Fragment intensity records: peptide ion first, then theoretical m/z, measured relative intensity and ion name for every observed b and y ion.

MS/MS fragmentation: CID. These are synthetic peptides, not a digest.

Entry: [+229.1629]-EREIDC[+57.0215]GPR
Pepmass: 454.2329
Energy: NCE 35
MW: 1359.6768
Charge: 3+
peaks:
  175.1190:3 y1+
  258.1606:3 b2++
  272.1717:2 y2+
  302.6290:1 y5++
  322.6819:5 b3++
  329.1932:4 y3+
  359.2128:3 b1+
  379.2239:4 b4++
  423.6924:7 y7++
  436.7374:100 b5++
  489.2238:31 y4+
  501.7429:3 y8++
  515.3139:1 b2+
  516.7527:4 b6++
  545.2634:14 b7++
  593.7899:9 b8++
  604.2508:9 y5+
  717.3348:3 y6+
  846.3774:1 y7+

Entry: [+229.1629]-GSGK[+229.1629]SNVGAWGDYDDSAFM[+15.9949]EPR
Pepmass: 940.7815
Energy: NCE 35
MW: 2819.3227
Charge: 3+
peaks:
  272.1717:8 y2+
  495.2926:12 b6++
  544.8268:20 b7++
  573.3376:28 b8++
  608.8561:44 b9++
  695.3181:4 y5+
  701.8958:40 b10++
  730.4066:20 b11++
  766.3552:4 y6+
  787.9200:100 b12++
  788.5031:52 b4+
  802.8198:4 y13++
  838.3383:4 y14++
  853.3873:40 y7+
  866.8490:8 y15++
  869.4517:12 b13++
  875.5351:8 b5+
  916.3832:8 y16++
  926.9651:28 b14++
  968.4142:20 y8+
  984.4786:80 b15++
  1027.9946:12 b16++
  1063.5132:12 b17++
  1083.4412:8 y9+
  1088.6465:8 b7+
  1137.0474:16 b18++
  1195.5497:8 y19++
  1210.5651:12 b19++
  1216.7050:8 b9+
  1246.5045:36 y10+
  1267.5764:8 y21++
  1275.0864:60 b20++
  1323.6128:8 b21++
  1361.5314:4 y11+
  1418.5529:20 y12+
  1604.6322:8 y13+
  1732.6908:4 y15+

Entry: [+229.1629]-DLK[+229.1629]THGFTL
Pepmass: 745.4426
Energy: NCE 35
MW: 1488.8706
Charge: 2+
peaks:
  233.1496:1 y2+
  345.1971:21 b1+
  458.2812:8 b2+
  458.7970:2 b4++
  527.3265:43 b5++
  555.8372:51 b6++
  573.3477:5 y8++
  574.2984:9 y5+
  629.3714:100 b7++
  675.3461:6 y6+
  679.8953:79 b8++
  815.5391:14 b3+
  916.5868:10 b4+
  1032.6040:8 y7+
  1053.6458:4 b5+
  1145.6880:19 y8+

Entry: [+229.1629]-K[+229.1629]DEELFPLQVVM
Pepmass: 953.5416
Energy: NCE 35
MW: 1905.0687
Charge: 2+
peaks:
  587.4281:1 b1+
  610.8500:17 b6++
  659.3764:6 b7++
  686.3906:6 y6+
  702.4550:10 b2+
  715.9184:12 b8++
  779.9477:100 b9++
  829.4819:75 b10++
  831.4976:3 b3+
  833.4590:3 y7+
  879.0161:66 b11++
  960.5402:3 b4+
  1073.6243:11 b5+
  1220.6927:50 b6+
  1430.8296:5 b8+
  1558.8881:1 b9+

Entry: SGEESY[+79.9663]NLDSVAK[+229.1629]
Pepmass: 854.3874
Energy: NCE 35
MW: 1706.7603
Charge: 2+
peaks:
  274.1034:1 b3+
  376.2757:59 y1+
  403.1460:5 b4+
  431.2658:1 y6++
  447.3128:100 y2+
  490.1780:8 b5+
  546.3813:25 y3+
  609.8021:2 y8++
  633.4133:51 y4+
  653.3181:3 y9++
  717.8394:7 y10++
  733.2076:8 b6+
  748.4402:66 y5+
  782.3607:13 y11++
  810.8714:11 y12++
  847.2505:5 b7+
  861.5243:15 y6+
  960.3347:29 b8+
  975.5672:33 y7+
  1075.3616:26 b9+
  1162.3936:8 b10+
  1218.5969:13 y8+
  1261.4620:28 b11+
  1305.6289:16 y9+
  1332.4991:28 b12+
  1434.6715:1 y10+